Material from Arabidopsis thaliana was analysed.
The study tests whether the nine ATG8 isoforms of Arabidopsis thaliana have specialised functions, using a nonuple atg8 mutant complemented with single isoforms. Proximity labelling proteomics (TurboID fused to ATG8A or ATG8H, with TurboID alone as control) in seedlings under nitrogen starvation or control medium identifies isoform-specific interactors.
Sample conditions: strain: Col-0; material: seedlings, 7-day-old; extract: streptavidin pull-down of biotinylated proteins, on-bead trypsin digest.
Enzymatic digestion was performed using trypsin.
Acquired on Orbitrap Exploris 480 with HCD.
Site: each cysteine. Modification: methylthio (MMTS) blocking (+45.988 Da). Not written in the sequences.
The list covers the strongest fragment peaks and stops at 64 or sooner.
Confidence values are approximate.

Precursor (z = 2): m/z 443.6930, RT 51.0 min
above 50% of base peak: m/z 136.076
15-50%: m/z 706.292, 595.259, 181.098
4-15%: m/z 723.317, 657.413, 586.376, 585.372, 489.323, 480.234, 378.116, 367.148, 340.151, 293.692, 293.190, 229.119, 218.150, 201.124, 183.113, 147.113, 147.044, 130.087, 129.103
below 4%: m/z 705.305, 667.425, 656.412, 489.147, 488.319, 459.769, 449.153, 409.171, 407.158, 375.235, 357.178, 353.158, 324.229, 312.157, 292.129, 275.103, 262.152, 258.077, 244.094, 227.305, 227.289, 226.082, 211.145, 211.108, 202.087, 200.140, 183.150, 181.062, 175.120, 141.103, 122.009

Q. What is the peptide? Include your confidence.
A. YQDLCAK - 0.99

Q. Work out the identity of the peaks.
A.
| m/z | ion |
|---|---|
| 147.113 | y(1) |
| 218.150 | y(2) |
| 367.148 | y(3) |
| 480.234 | y(4) |
| 595.259 | y(5) |
| 723.317 | y(6) |
| 292.129 | b(2) |
| 407.158 | b(3) |
| 129.103 | y(1)-H2O |
| 130.087 | y(1)-NH3 |
| 200.140 | y(2)-H2O |
| 201.124 | y(2)-NH3 |
| 705.305 | y(6)-H2O |
| 706.292 | y(6)-NH3 |
| 353.158 | y(6)-H2O^2 |
| 275.103 | b(2)-NH3 |
| 229.119 | internal DL |
| 244.094 | internal QD |
| 357.178 | internal QDL |
| 378.116 | internal DLC |
| 449.153 | internal DLCA |
| 136.076 | imm. Y |